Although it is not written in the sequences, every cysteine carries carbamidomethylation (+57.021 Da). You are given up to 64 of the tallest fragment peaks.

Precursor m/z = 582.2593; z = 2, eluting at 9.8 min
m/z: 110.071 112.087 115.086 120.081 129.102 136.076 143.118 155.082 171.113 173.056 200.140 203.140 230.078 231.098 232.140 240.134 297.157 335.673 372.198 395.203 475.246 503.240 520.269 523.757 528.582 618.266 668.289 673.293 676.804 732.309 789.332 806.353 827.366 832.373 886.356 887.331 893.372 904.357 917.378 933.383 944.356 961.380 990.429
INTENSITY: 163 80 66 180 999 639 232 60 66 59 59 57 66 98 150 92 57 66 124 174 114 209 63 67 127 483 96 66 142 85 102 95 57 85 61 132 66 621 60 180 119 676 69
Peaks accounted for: 112.087 [immonium R-NH3], 203.140 [y2], 230.078 [internal GDG], 372.198 [b4], 475.246 [a5], 503.240 [b5], 618.266 [b6], 732.309 [b7], 789.332 [b8], 886.356 [b9-H2O], 887.331 [b9-NH3], 904.357 [b9], 933.383 [a10], 944.356 [b10-NH3], 961.380 [b10]
Top hit: RAGSMDNGDGIA
Confidence in the match: 0.99
Molecular formula: C44H74N16O19S; Calculated mass: 1162.5037 Da; Precursor mass error: +0.3 ppm; Backbone bonds with an ion: 7 of 11; Precursor neutral mass: 1162.504 Da; Order not shown by the fragments: R1-S4, I11-A12

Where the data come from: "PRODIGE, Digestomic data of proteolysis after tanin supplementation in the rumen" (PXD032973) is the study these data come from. The material is from Medicago x varia. Keep in mind that nobody digested this sample with a protease before measuring it.